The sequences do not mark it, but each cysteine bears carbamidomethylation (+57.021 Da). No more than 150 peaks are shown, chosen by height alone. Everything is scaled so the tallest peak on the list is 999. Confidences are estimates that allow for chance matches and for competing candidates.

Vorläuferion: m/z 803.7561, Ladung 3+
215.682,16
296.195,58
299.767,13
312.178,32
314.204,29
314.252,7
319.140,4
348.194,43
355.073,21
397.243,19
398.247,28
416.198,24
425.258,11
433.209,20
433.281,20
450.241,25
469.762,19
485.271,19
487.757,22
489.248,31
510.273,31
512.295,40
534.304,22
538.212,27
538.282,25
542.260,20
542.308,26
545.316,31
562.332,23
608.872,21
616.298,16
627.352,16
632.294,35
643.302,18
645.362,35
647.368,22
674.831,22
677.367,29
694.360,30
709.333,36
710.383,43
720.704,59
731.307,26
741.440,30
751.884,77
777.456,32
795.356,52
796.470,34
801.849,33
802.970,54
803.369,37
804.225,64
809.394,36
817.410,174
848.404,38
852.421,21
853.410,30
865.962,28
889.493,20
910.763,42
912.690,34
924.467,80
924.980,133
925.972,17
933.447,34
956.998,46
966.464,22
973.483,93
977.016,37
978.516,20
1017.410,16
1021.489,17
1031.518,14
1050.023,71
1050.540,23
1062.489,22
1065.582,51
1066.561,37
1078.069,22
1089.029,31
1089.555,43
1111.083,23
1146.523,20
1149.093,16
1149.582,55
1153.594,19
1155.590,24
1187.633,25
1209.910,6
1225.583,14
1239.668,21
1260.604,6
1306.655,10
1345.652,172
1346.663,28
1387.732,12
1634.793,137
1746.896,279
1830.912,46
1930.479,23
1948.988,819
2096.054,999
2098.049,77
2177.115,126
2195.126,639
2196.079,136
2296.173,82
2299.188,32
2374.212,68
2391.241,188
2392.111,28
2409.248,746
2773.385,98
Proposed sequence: LTVFTTLMDVTK[hydroxyisobutyryl]GQFESHLR
Estimated confidence: probable, 85%
Other candidates: nothing close
PTMs: hydroxyisobutyrylation on K12
Theoretical neutral mass: 2408.2410 Da
Neutral mass: 2408.246 Da
Order not shown by the fragments: V10-T11, G13-E16, H18-R20
Fragment assignments: 2096.054 = y17; 1948.988 = y16; 2409.248 = precursor; 2195.126 = y18; 1746.896 = y14; 817.410 = y13^2; 2177.115 = y18-H2O; 973.483 = y8; 2296.173 = y19; 924.467 = y15^2; 751.884 = y12^2; 296.195 = b3-H2O; 1830.912 = y15-NH3; 710.383 = b12-NH3^2; 348.194 = internal-TVF; 1089.555 = y18-NH3^2; 512.295 = y4; 645.362 = b6-H2O; 694.360 = y11^2; 314.204 = b3; 1187.633 = y9; 562.332 = b5; 966.464 = y16-NH3^2; 889.493 = b8-H2O; 1387.732 = y11; 425.258 = y3

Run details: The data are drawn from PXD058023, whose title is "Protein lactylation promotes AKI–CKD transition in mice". The sample was prepared from Mus musculus. Conditions of this sample: material: kidney. Protease for the digest: trypsin. Acquired on timsTOF Pro. Where isotope peaks gave a fragment's charge, it was converted to its singly charged m/z.